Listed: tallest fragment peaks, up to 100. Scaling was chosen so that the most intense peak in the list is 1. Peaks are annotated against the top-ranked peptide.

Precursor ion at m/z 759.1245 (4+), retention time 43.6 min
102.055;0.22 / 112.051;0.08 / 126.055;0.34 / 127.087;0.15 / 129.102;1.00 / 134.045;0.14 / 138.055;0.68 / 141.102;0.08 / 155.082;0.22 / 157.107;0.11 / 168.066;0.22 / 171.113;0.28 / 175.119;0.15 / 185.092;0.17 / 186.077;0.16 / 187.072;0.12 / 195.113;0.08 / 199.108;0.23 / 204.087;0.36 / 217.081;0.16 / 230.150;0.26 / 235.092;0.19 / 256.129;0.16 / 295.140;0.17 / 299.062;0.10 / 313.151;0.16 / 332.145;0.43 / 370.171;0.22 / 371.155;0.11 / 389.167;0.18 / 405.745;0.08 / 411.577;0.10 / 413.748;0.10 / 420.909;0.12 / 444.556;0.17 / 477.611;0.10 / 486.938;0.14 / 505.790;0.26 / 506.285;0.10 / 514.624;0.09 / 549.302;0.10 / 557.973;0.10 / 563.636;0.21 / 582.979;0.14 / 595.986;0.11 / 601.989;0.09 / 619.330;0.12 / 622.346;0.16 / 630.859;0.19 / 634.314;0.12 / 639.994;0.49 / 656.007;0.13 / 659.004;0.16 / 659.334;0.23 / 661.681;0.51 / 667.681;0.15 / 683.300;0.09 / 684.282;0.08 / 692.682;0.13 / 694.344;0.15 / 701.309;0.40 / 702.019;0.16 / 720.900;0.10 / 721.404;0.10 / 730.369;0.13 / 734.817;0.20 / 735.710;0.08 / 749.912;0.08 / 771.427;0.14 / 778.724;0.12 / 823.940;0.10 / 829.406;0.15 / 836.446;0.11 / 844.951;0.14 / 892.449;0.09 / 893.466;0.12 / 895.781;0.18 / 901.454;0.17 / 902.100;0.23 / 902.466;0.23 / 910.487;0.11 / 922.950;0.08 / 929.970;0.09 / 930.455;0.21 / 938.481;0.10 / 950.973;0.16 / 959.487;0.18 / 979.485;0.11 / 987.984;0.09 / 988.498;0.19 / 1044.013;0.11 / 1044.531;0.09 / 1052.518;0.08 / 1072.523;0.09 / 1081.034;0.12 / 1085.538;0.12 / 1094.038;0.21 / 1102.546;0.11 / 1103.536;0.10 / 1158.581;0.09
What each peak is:
134.045 → y1 +D
235.092 → y2 +T
332.145 → y3 +P
389.167 → y4 +G
701.309 → y7 +PSQ
829.406 → y8 +K
930.455 → y9 +T
405.745 → b6²⁺
630.859 → b10²⁺
420.909 → b10³⁺
486.938 → b12³⁺ +PT
844.951 → b14²⁺ +TE
563.636 → b14³⁺
959.487 → b17²⁺ +GGD
639.994 → b17³⁺
987.984 → b18²⁺ +G
659.004 → b18³⁺
1052.518 → b19²⁺ +E
702.019 → b19³⁺
901.454 → b25³⁺
217.081 → y2-H2O
371.155 → y4-H2O
683.300 → y7-H2O
684.282 → y7-NH3
622.346 → b10-NH3²⁺
720.900 → b12-H2O²⁺
721.404 → b12-NH3²⁺
771.427 → b13-H2O²⁺
836.446 → b14-NH3²⁺
893.466 → b16-NH3²⁺
950.973 → b17-NH3²⁺
979.485 → b18-NH3²⁺
1044.013 → b19-NH3²⁺
1094.038 → b20-H2O²⁺
1158.581 → b21-NH3²⁺
256.129 → GPT internal
295.140 → PSQ-H2O internal
313.151 → PSQ internal
370.171 → PSQG internal
102.055 → imm(E)
659.334 → b18³⁺ M+1
Likeliest peptide: RPFRPRPPQQPTTEGGDGETKPSQGPTD
Estimated probability: 0.90
Could also be: none
Monoisotopic mass: 3032.4700 Da | Intensity explained: 41% | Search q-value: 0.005 | Taxon: Mus musculus | Order not fixed by the main ion series: R1-R6, P7-Q10, P11-T12, T13-E14, G15-D17, P22-Q24

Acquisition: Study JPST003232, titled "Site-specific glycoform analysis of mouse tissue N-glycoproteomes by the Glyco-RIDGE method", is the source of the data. The sample was obtained from Mus musculus. The sample: material: testis. Protease: trypsin. The instrument used was LTQ Orbitrap Velos.